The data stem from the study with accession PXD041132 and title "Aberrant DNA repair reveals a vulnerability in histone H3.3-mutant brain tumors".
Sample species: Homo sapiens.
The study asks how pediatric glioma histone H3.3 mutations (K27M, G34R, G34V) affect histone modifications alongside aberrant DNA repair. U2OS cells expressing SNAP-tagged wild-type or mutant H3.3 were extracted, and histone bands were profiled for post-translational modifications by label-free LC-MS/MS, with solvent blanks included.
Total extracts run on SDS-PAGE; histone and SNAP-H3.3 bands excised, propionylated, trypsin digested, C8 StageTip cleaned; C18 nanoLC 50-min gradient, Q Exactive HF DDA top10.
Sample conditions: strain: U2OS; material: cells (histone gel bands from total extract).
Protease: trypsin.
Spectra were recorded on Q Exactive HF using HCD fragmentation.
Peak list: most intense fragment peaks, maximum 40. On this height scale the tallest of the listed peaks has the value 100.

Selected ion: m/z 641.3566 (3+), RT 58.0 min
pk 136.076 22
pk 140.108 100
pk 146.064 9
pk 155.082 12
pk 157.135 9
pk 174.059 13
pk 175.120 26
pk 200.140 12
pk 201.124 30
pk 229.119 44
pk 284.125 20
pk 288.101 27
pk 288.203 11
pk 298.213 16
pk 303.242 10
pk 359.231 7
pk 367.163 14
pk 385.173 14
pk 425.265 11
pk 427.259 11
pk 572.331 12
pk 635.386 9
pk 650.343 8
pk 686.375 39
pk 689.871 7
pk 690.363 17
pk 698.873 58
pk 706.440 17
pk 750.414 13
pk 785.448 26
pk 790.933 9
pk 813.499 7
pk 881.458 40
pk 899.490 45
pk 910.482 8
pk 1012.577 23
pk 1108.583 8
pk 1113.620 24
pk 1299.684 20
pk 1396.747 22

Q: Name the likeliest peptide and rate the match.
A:
1. VELK(+56.03)PGETLNVNFHLR (90%)

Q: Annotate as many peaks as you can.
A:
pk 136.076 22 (unassigned)
pk 140.108 100 (unassigned)
pk 146.064 9 (unassigned)
pk 155.082 12 (int PG)
pk 157.135 9 (unassigned)
pk 174.059 13 (unassigned)
pk 175.120 26 (y1)
pk 200.140 12 (unassigned)
pk 201.124 30 (a2)
pk 229.119 44 (b2)
pk 284.125 20 (int PGE)
pk 288.101 27 (unassigned)
pk 288.203 11 (y2)
pk 298.213 16 (int LK(+56.03))
pk 303.242 10 (unassigned)
pk 359.231 7 (unassigned)
pk 367.163 14 (unassigned)
pk 385.173 14 (int PGET)
pk 425.265 11 (y3)
pk 427.259 11 (int ELK(+56.03))
pk 572.331 12 (y4)
pk 635.386 9 (unassigned)
pk 650.343 8 (y11²⁺)
pk 686.375 39 (y5)
pk 689.871 7 (y12-H2O²⁺)
pk 690.363 17 (y12-NH3²⁺)
pk 698.873 58 (y12²⁺)
pk 706.440 17 (unassigned)
pk 750.414 13 (unassigned)
pk 785.448 26 (y6)
pk 790.933 9 (y13²⁺)
pk 813.499 7 (unassigned)
pk 881.458 40 (unassigned)
pk 899.490 45 (y7)
pk 910.482 8 (b8)
pk 1012.577 23 (y8)
pk 1108.583 8 (unassigned)
pk 1113.620 24 (y9)
pk 1299.684 20 (y11)
pk 1396.747 22 (y12)

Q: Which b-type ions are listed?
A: b2 and b8.

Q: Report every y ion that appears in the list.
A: y1, y2, y3, y4, y5, y6, y7, y8, y9, y11, y12 and y13.

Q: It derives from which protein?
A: Complement C3 (C3, Q2UVX4, Bos taurus), residues 461 to 476.

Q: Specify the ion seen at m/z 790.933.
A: The peak at m/z 790.933 is assigned to y13²⁺, which represents the last 13 residues (KPGETLNVNFHLR), charge 2+.